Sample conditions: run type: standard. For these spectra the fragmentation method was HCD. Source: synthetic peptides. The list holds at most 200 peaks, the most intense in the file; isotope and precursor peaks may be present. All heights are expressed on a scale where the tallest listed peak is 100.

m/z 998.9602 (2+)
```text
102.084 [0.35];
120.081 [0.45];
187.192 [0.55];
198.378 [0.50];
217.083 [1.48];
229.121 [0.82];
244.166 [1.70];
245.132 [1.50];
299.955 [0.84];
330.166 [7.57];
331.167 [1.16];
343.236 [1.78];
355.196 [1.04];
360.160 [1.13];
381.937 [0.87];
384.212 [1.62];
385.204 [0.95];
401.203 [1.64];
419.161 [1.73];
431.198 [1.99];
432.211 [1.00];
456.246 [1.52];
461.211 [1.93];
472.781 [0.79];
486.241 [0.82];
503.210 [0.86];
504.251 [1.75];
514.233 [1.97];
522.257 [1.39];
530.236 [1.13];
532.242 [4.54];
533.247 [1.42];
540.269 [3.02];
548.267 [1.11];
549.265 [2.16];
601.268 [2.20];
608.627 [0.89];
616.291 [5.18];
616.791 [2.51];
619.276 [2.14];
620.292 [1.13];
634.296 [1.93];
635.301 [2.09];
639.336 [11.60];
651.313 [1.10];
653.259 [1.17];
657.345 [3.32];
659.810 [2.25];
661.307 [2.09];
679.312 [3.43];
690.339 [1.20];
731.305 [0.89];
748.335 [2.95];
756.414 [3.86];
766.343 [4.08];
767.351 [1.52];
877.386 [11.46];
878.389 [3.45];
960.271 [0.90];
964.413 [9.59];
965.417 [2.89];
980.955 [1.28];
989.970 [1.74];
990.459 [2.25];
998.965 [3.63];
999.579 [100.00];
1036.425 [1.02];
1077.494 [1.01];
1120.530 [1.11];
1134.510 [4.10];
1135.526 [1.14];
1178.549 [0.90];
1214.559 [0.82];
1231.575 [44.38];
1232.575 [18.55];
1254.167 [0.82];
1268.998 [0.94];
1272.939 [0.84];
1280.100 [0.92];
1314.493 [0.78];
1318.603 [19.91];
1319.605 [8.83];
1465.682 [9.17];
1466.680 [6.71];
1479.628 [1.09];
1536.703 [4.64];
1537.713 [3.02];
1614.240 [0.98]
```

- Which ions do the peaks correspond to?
  immonium F 120.081
b2 217.083
internal LM 245.132
b3 330.166
b3 isotope 331.167
internal SPGL 355.196
internal DLM 360.160
internal DLMA 431.198
b4 461.211
a5 504.251
b5-18 514.233
b5 532.242
b5 isotope 533.247
y5 549.265
y12(2+) 616.291
y12(2+) isotope 616.791
y6 620.292
a6 651.313
y13(2+) 659.810
b6-18 661.307
b6 679.312
b7-18 748.335
b7 766.343
b7 isotope 767.351
y8 877.386
y8 isotope 878.389
y9 964.413
y9 isotope 965.417
precursor-18(2+) 989.970
precursor-17(2+) 990.459
y10 1077.494
b11 1120.530
y11 1134.510
y12-17 1214.559
y12 1231.575
y12 isotope 1232.575
y13 1318.603
y13 isotope 1319.605
y14 1465.682
y14 isotope 1466.680
y15 1536.703
y15 isotope 1537.713

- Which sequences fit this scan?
  TDLMAFSPGLSPC[+57.0215]AGSTER
How sure: 99%

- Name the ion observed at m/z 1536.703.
  Assignment for m/z 1536.703: y15, i.e. the last 15 residues (AFSPGLSPCAGSTER), charge 1+.

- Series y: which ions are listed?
  y5, y6, y8, y9, y10, y11, y12, y13, y14 and y15.